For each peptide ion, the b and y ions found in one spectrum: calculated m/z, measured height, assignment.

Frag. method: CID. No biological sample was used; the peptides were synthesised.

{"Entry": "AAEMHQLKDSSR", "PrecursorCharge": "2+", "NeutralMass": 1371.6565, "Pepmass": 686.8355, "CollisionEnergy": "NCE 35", "Mz": [262.151,272.124,349.183,353.198,391.187,403.165,417.227,464.210,485.757,540.224,551.277,556.264,592.305,599.780,615.798,651.317,668.282,705.389,781.366,833.448,909.461,970.506,1024.488,1101.547,1111.520,1198.552,1230.590], "rel": [31,95,751,3,5,27,12,447,502,357,999,4,483,13,384,217,524,746,394,843,171,556,514,102,24,36,29], "label": ["y2","b3","y3","y6++","b7++","b4","y7++","y4","y8++","b5","y9++","b10++","y5","b11++","y10++","y11++","b6","y6","b7","y7","b8","y8","b9","y9","b10","b11","y10"]}

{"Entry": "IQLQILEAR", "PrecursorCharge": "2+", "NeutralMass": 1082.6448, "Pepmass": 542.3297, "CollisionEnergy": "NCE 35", "Mz": [175.119,242.150,246.156,301.187,355.234,365.216,375.199,421.758,483.293,485.788,488.283,596.377,601.367,709.461,729.425,838.503,842.509,909.540,970.568], "rel": [42,351,89,1,127,1,154,26,81,85,245,107,188,102,318,60,999,27,21], "label": ["y1","b2","y2","y5++","b3","y6++","y3","y7++","b4","y8++","y4","b5","y5","b6","y6","b7","y7","b8","y8"]}

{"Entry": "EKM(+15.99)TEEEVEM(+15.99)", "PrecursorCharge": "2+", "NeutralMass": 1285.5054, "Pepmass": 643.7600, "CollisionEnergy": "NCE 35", "Mz": [258.145,295.096,394.164,405.180,496.716,506.228,523.207,561.237,579.239,635.271,652.249,764.313,781.292,882.340,893.356,992.424,1029.375,1121.467], "rel": [21,944,686,70,33,165,850,109,109,533,465,456,255,251,424,999,226,966], "label": ["b2","y2","y3","b3","b8++","b4","y4","b9++","y9++","b5","y5","b6","y6","y7","b7","b8","y8","b9"]}

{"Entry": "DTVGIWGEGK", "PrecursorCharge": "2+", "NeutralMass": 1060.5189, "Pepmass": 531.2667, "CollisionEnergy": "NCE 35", "Mz": [204.134,217.082,316.150,333.177,345.184,373.172,390.198,423.229,473.753,486.256,576.278,672.335,689.362,729.357,746.383,845.452,858.399,915.421], "rel": [61,99,67,36,32,134,263,559,54,420,811,152,167,47,999,275,115,70], "label": ["y2","b2","b3","y3","y6++","b4","y4","y8++","y9++","b5","y5","b6","y6","b7","y7","y8","b8","b9"]}

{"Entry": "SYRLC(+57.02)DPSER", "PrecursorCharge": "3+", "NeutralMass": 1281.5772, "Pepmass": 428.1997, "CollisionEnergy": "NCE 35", "Mz": [175.119,204.106,244.627,251.103,260.648,302.140,304.162,340.663,382.156,391.194,398.176,407.204,438.698,446.703,488.246,490.219,516.748,520.288,554.740,598.280,603.273,680.318,763.304,795.345,892.398], "rel": [57,4,581,87,19,72,49,288,47,196,888,121,27,58,999,93,464,105,24,70,250,63,15,229,2], "label": ["y1","b3++","y4++","b2","b4++","y5++","y2","b5++","y6++","y3","b6++","b3","y7++","b7++","y4","b8++","y8++","b4","b9++","y9++","y5","b5","y6","b6","b7"]}

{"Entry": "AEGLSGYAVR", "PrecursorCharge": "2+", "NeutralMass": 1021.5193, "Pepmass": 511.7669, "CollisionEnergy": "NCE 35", "Mz": [175.119,201.087,258.108,274.187,283.158,345.224,371.193,383.216,411.727,458.225,476.248,508.288,565.309,652.341,678.309,749.346,765.425,822.447,848.415], "rel": [46,192,172,76,1,116,275,10,53,155,47,22,437,999,66,41,67,701,66], "label": ["y1","b2","b3","y2","y5++","y3","b4","y7++","y8++","b5","y9++","y4","y5","y6","b7","b8","y7","y8","b9"]}

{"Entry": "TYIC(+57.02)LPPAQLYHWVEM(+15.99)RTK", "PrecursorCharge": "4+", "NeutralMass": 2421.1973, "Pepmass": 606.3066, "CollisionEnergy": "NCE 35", "Mz": [184.437,202.634,227.451,248.160,260.474,265.118,276.152,378.202,390.208,404.262,460.236,483.247,502.922,526.601,538.233,551.777,633.308,651.317,680.340,689.850,720.036,729.366,748.370,753.880,759.371,774.391,779.408,789.398,822.406,837.925,845.423,886.451,916.460,936.461,942.993,965.487,1009.979,1044.518,1079.550,1102.546,1457.725], "rel": [1,1,1,3,1,135,7,42,1,4,7,10,11,5,31,18,42,52,4,42,999,12,13,41,6,22,10,38,8,161,5,654,4,3,203,3,1,4,1,1,1], "label": ["y4+++","y3++","y5+++","y2","y6+++","b2","y4++","b3","y6++","y3","y10+++","y7++","y11+++","y12+++","b4","y8++","y9++","b5","y5","y10++","y17+++","b12++","b6","y11++","b18+++","y18+++","y6","y12++","b13++","y13++","b7","y14++","b8","b15++","y15++","y7","b16++","b9","y17++","y8","b12"]}

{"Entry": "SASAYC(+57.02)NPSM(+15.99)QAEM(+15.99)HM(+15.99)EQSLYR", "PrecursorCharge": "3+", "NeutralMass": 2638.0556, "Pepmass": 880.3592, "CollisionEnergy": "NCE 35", "Mz": [246.108,317.146,338.182,398.203,471.721,480.209,538.298,540.251,640.240,666.357,678.290,713.808,754.282,777.837,795.400,849.321,851.335,851.355,938.367,942.435,943.398,987.360,1000.419,1051.390,1079.494,1080.434,1151.448,1161.966,1197.484,1213.461,1226.529,1232.979,1241.000,1276.519,1284.498,1355.572,1413.541,1426.609], "rel": [2,21,22,1,6,49,11,17,47,23,52,28,30,23,18,51,49,49,3,7,813,19,753,17,13,999,19,519,157,16,12,52,170,3,12,10,6,4], "label": ["b3","b4","y2","y6++","y7++","b5","y4","y8++","b6","y5","y10++","y11++","b7","y12++","y6","b15++","b8","y13++","b9","y7","y15++","b17++","y16++","b18++","y8","y17++","b20++","y18++","y19++","b11","y9","b21++","y20++","y21++","b12","y10","b13","y11"]}

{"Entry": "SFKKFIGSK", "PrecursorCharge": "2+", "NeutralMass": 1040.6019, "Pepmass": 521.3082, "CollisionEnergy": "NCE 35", "Mz": [147.113,202.629,234.145,235.108,246.152,276.163,291.166,319.687,340.211,363.203,376.229,404.250,404.258,404.739,448.255,477.792,491.298,551.319,638.366,679.414,751.450,807.509,808.472,895.504,954.577], "rel": [3,1,48,79,1,46,193,2,12,50,8,910,910,910,35,240,88,585,82,999,188,515,253,136,3], "label": ["y1","y4++","y2","b2","b4++","y5++","y3","b5++","y6++","b3","b6++","y4","y7++","b7++","b8++","y8++","b4","y5","b5","y6","b6","y7","b7","b8","y8"]}

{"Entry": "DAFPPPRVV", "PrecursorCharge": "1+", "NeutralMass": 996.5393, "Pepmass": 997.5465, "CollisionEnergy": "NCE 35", "Mz": [334.140,373.256,431.193,470.309,528.245,567.361,625.298,664.414,781.399,811.482,880.468,882.520], "rel": [11,1,10,9,3,15,1,231,56,38,56,999], "label": ["b3","y3","b4","y4","b5","y5","b6","y6","b7","y7","b8","y8"]}